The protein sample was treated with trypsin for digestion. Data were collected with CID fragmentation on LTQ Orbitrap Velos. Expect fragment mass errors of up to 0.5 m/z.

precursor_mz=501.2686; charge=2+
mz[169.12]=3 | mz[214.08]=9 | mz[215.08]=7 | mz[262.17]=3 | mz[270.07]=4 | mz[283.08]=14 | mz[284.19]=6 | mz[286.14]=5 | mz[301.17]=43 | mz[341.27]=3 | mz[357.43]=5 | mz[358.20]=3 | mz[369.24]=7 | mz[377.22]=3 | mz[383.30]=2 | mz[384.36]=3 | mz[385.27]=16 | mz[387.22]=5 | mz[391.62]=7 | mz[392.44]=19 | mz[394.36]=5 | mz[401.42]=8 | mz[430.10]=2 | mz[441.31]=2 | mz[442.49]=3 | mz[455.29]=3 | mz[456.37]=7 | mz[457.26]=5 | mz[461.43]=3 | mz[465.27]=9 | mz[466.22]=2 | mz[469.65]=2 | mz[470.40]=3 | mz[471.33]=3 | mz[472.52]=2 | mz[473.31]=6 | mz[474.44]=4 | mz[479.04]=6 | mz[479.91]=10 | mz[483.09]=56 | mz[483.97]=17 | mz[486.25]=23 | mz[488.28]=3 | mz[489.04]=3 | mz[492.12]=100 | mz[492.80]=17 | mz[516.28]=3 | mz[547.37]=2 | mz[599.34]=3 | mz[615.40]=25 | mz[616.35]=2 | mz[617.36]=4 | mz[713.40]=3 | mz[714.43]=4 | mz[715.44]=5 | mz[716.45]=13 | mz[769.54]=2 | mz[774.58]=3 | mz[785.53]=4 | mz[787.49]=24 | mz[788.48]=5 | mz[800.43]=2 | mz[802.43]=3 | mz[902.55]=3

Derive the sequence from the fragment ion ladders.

At charge 2+, a precursor m/z of 501.2686 gives a neutral mass of 1000.523 Da.

y series, C-terminal residue first, counted from water plus a proton (19.018):
y ion 385.27: +366.25 = unidentified residues
y ion 486.25: +100.98 = T
y ion 615.40: +129.15 = E
y ion 716.45: +101.05 = T
y ion 787.49: +71.04 = A
y ion 902.55: +115.06 = D
From the end of the y ladder to the whole peptide (MH+): 98.98 = V

The b ions, taken from the N-terminus, build up from a proton (1.007):
b ion 286.14: +285.13 = maybe E + R, or V + W; order not shown
b ion 387.22: +101.08 = T
b ion 516.28: +129.06 = E
b ion 617.36: +101.08 = T
b ion 714.43: +97.07 = P
Last b ion to MH+ minus water: 269.09 = maybe L/I + R; order not shown

Putting the steps together: VDATETP{269.09}. This is not a full sequence.

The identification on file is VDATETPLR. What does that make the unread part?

269.09: LR, 269.185 by calculation
The whole peptide comes to 1000.519 Da, against 1000.523 measured.

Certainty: high, 99%
Ion assignments:
p-H2O^2 492.12
y5 615.40
y7 787.49
y4 486.25
y3 385.27
y6 716.45
b4-H2O 369.24
b3 286.14
b4 387.22
y7 13C 788.48
b7 714.43
b6 617.36
y8 902.55
b6-H2O 599.34
b5 516.28
a5 488.28
y5 13C 616.35
y7-H2O 769.54